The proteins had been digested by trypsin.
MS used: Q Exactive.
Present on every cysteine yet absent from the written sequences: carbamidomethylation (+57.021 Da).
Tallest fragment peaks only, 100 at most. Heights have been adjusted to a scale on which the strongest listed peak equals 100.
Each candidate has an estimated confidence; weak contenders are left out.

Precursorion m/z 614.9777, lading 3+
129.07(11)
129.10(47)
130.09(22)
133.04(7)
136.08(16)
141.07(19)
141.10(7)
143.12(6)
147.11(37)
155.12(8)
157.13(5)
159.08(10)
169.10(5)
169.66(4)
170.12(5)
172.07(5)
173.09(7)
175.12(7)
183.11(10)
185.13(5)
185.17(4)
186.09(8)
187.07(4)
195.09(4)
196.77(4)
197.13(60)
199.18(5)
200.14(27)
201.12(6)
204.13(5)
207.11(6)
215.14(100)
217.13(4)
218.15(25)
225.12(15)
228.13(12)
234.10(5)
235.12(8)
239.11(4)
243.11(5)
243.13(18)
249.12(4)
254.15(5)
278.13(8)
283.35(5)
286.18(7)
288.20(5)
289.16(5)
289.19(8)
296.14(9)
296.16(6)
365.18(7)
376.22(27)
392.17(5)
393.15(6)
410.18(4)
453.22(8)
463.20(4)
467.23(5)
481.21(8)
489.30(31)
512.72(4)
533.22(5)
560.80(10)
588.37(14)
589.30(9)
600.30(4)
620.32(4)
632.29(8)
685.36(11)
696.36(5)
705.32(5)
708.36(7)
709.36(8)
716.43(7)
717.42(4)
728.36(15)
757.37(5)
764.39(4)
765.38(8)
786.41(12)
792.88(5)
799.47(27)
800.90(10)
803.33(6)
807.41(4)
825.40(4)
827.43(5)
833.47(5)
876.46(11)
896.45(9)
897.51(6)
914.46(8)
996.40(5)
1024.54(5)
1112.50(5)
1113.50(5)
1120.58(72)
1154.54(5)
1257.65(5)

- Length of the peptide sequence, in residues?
  17 amino acid residues.

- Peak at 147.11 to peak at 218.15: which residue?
  The residue matching the gap of 71.04 is alanine (A), residue mass 71.04.

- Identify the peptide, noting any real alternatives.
  1) ELANGTHPFCQVLSAAK, very strong, 99%

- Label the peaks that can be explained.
  y1-H2O+	129.10
y1-NH3+	130.09
imm. C(cam)	133.04
internal GT-H2O	141.07
y1+	147.11
internal LA-CO	157.13
internal GT	159.08
internal NG	172.07
internal LA	185.13
internal AN	186.09
y2-H2O+	200.14
y2-NH3+	201.12
a2+	215.14
y2+	218.15
b2-H2O+	225.12
internal QV	228.13
internal HP	235.12
internal TH	239.11
internal ANG	243.11
b2+	243.13
internal GTH-H2O	278.13
a3+	286.18
y3+	289.19
internal GTH	296.14
b3-H2O+	296.16
y4+	376.22
internal NGTH	410.18
b5-H2O+	467.23
y5+	489.30
internal PFCQ	533.22
y10++	560.80
y6+	588.37
y11-H2O++	620.32
internal PFCQV	632.29
y13++	708.36
y7+	716.43
y14++	765.38
y15++	800.90
y8+	876.46
y10+	1120.58
y11+	1257.65

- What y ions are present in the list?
  y1, y2, y3, y4, y5, y6, y7, y8, y10, y11, y13, y14 and y15.

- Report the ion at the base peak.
  m/z 215.14 is due to a2+, that is, the first 2 residues (EL), charge 1+, minus CO.

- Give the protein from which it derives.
  NADH-ubiquinone oxidoreductase 75 kDa subunit, mitochondrial (A0A8C4P134), residues 471 to 487 (other genes whose proteins hold it: 1).

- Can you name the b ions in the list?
  b2.